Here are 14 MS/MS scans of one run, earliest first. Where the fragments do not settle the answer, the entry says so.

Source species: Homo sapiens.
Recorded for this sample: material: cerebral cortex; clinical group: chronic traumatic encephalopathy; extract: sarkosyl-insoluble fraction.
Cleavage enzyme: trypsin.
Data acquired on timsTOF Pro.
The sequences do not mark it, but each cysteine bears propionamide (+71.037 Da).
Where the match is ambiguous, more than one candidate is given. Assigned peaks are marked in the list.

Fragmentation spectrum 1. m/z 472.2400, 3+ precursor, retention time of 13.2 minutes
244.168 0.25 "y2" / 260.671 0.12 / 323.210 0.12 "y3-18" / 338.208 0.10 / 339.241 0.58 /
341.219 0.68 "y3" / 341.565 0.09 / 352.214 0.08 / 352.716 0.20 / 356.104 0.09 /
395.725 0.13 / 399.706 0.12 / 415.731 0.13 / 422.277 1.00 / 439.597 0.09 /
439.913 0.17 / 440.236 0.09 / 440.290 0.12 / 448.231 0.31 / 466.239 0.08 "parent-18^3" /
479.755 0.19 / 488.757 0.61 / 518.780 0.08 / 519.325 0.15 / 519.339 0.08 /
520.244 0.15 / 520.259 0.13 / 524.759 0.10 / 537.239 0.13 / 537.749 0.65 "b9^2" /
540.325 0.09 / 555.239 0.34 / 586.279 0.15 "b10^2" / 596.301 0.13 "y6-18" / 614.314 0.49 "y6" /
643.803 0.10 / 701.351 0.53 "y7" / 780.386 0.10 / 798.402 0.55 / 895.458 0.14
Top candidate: RQRVCSSEGPPK - leaning, 75%

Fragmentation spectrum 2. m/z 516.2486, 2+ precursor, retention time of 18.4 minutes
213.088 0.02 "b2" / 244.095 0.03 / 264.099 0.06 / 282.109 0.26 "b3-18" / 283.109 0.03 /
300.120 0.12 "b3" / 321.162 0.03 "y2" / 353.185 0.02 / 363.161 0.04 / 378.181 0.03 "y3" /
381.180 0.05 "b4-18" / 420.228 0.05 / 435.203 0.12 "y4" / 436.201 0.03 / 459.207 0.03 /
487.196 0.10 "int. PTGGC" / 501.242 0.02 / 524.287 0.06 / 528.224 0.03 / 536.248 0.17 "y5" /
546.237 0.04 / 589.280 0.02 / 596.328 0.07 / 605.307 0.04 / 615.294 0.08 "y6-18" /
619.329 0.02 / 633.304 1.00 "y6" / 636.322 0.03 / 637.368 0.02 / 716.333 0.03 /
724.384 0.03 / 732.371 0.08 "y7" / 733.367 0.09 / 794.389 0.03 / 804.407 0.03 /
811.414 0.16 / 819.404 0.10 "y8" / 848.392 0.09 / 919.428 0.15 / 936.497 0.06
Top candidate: DPSVPTGGCK - confident, 99%
Bond coverage: 7 of 9

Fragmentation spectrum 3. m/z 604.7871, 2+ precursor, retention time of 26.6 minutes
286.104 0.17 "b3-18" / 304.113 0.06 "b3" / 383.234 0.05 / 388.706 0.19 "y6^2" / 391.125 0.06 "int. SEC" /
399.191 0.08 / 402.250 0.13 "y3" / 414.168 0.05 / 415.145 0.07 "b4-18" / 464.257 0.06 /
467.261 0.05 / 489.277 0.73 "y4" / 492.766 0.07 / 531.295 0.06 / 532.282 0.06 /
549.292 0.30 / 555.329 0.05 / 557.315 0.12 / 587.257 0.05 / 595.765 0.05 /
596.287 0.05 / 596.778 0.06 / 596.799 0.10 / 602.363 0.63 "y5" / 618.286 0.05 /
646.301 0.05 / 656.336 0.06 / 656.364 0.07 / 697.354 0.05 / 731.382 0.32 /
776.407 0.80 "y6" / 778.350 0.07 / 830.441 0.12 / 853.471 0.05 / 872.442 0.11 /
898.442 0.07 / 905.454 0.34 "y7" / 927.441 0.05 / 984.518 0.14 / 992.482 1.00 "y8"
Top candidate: SESECLSNIR - confident, 99%
Bond coverage: 6 of 9

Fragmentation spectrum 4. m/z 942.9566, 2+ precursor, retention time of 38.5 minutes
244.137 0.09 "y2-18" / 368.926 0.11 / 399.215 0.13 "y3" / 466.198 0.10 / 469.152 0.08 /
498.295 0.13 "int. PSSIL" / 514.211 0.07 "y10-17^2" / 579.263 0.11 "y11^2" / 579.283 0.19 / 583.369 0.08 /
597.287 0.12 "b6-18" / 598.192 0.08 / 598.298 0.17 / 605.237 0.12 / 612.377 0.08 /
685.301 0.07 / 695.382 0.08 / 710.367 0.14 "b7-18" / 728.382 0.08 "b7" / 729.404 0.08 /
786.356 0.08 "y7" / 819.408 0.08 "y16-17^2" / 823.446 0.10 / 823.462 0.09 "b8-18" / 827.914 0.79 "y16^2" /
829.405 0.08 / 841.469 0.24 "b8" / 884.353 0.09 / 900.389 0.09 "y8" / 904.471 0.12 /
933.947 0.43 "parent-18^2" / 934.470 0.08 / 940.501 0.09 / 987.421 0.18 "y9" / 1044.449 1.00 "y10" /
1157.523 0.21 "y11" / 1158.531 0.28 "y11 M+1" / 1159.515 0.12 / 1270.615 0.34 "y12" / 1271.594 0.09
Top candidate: ETPSSILLGSNQGSDHSR - fairly confident, 90%
Bond coverage: 8 of 17

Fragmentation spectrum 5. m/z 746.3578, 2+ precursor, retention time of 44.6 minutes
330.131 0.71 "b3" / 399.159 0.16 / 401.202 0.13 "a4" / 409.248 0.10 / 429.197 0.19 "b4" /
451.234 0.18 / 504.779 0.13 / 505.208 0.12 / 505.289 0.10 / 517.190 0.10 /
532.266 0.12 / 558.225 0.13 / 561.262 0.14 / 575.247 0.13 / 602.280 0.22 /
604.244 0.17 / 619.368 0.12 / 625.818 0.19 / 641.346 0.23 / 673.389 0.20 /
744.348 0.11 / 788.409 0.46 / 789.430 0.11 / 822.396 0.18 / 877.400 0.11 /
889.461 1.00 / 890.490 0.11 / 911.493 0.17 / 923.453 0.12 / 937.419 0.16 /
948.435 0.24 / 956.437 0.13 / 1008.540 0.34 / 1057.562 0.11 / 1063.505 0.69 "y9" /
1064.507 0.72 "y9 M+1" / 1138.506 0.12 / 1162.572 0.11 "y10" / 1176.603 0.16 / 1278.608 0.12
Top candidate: EEAVALLSNDECK - tentative, 60%

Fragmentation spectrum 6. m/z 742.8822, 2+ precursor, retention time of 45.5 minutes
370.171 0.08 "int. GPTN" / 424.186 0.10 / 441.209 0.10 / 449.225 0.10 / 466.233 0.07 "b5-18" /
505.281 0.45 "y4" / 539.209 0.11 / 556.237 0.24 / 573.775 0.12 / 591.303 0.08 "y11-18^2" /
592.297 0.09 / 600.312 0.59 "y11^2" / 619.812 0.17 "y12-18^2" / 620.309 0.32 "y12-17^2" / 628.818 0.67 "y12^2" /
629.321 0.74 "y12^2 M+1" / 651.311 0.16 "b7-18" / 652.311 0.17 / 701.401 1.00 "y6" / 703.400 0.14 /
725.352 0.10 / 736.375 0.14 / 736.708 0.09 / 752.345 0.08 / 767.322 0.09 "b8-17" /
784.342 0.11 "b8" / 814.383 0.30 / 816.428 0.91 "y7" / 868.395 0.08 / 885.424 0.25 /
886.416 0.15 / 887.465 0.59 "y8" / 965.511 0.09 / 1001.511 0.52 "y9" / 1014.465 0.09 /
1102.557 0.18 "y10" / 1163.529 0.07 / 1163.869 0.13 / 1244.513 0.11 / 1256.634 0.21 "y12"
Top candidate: EVGPTNADPVCLAK - confident, 99%
Bond coverage: 8 of 13

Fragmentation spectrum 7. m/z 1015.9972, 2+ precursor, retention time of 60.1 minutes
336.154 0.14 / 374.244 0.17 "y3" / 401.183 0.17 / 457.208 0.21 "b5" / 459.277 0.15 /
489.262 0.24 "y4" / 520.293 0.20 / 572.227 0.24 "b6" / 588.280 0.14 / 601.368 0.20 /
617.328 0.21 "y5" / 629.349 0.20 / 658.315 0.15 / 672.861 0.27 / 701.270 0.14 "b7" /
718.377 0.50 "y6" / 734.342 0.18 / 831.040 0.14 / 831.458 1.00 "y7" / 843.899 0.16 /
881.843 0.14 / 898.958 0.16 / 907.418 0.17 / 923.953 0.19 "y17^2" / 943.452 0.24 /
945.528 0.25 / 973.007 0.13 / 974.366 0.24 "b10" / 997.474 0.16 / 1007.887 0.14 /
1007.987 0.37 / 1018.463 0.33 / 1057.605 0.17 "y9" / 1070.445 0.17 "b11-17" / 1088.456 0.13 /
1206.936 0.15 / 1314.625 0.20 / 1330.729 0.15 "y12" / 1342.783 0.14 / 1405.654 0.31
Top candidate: SPSQGDEDSALILTQDNLK - confident, 99%
Bond coverage: 10 of 18

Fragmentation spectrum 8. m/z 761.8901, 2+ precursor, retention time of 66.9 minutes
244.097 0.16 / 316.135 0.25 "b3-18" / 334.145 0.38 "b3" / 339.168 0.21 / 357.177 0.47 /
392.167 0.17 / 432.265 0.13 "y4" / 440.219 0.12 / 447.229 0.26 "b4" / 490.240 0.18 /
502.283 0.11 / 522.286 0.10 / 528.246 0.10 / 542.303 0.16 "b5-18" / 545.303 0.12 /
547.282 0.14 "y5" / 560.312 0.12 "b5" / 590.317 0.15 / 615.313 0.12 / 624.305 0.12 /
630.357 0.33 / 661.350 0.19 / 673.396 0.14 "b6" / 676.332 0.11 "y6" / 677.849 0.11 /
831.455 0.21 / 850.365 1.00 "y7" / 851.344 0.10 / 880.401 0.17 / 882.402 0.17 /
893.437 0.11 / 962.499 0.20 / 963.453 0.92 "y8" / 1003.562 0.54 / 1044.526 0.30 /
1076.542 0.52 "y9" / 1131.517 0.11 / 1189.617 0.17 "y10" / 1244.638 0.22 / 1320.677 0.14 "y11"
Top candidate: TTMILLCEDGSLR - confident, 99%
Bond coverage: 8 of 12

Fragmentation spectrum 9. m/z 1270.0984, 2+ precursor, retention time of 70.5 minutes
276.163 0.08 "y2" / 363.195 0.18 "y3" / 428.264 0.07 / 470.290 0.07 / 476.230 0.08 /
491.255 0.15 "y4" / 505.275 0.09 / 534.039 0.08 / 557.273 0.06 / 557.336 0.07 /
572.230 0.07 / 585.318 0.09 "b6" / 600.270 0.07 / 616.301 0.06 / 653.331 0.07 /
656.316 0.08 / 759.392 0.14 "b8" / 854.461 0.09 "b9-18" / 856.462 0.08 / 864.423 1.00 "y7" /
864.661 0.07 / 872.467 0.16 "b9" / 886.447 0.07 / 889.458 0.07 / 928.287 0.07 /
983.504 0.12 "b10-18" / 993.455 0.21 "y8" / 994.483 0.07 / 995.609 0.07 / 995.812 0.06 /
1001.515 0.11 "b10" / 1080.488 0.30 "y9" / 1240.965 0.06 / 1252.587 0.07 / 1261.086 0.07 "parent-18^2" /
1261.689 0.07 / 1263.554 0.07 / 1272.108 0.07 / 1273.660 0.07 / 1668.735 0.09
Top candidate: AILASESSIETEDLSEPEFQSTR - fairly confident, 90%
Bond coverage: 10 of 22

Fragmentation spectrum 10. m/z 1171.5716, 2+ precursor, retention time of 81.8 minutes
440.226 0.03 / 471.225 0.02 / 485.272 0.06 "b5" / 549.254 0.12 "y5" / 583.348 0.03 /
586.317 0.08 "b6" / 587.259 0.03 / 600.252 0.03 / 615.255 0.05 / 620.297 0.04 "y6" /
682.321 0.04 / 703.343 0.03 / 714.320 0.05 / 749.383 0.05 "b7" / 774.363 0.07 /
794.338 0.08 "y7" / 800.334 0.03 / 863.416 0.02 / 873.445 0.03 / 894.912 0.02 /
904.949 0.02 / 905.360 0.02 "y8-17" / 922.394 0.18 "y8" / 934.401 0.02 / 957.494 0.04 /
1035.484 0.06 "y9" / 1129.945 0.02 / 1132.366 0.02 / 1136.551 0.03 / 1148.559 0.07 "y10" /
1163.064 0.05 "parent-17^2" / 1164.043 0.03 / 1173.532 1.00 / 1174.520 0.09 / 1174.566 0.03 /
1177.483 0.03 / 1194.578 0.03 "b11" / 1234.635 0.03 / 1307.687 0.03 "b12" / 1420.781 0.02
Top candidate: TLGNVTYMSQVLIQCAGSEEK - fairly confident, 90%
Bond coverage: 9 of 20

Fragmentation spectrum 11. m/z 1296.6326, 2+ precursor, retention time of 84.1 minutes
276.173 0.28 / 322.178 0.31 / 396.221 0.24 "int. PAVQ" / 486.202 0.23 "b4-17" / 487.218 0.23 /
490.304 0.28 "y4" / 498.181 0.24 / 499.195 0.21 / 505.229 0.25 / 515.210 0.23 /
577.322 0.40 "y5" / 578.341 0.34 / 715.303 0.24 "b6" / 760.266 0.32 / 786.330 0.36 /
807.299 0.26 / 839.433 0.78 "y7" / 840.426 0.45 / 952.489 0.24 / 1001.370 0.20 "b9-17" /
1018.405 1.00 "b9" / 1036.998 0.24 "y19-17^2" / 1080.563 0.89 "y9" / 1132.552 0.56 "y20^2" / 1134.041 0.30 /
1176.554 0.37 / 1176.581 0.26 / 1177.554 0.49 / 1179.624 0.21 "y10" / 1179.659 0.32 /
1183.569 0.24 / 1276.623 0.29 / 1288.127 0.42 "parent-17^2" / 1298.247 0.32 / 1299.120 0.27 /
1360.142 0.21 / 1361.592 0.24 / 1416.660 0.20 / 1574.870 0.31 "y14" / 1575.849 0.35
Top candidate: QISCPDSSEPAVQVQLDFSTLTR - fairly confident, 90%
Bond coverage: 8 of 22

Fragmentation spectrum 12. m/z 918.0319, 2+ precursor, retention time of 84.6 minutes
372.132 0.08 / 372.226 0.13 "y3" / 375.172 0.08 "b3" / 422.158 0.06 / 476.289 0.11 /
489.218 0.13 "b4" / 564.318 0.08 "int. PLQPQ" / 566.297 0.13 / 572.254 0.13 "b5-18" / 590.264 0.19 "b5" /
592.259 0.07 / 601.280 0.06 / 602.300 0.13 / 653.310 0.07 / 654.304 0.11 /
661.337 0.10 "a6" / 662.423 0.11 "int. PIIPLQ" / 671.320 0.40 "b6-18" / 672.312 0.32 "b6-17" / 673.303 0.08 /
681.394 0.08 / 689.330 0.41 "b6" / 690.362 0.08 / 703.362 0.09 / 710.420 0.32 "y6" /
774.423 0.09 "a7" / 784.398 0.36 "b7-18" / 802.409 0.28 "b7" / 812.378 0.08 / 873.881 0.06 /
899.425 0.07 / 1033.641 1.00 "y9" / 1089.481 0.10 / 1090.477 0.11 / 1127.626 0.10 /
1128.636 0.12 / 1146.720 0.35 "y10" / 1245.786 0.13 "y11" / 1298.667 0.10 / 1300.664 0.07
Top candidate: SLCNTVIPIIPLQPQK - fairly confident, 90%
Bond coverage: 7 of 15

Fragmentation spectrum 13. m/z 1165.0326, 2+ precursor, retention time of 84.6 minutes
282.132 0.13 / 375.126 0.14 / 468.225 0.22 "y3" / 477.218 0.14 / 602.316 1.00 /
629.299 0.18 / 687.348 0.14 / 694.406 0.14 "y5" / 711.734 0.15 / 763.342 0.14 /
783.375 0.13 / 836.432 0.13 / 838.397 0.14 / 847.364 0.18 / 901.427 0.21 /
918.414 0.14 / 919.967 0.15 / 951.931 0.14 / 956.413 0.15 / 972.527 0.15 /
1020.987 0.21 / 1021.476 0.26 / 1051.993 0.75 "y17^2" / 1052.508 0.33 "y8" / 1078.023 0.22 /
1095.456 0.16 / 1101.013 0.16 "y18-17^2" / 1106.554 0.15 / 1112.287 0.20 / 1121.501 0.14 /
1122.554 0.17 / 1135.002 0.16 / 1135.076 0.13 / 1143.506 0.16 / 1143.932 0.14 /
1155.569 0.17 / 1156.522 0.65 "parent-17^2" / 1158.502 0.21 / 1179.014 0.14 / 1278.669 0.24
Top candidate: [-17.0265]-QDPGTELLHCENEDLICFK - tentative, 60%

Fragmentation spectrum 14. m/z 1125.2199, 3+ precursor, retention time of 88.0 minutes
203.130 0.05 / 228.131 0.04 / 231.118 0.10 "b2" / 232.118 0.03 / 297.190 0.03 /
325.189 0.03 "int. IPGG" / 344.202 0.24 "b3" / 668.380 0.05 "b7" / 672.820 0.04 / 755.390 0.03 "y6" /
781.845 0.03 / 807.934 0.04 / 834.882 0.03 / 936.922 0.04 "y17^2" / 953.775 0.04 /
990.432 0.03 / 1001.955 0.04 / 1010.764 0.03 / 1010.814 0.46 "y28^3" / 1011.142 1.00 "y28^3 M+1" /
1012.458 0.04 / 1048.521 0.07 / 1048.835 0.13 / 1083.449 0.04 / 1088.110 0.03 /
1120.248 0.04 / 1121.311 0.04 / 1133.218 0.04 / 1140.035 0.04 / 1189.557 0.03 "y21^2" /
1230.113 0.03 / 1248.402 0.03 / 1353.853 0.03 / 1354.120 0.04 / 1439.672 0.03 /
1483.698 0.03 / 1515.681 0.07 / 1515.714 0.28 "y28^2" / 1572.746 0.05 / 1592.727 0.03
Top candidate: MVIPGGIDVNTYLQKPSQGM[+15.9949]TAADDFFQGTR - tentative, 60%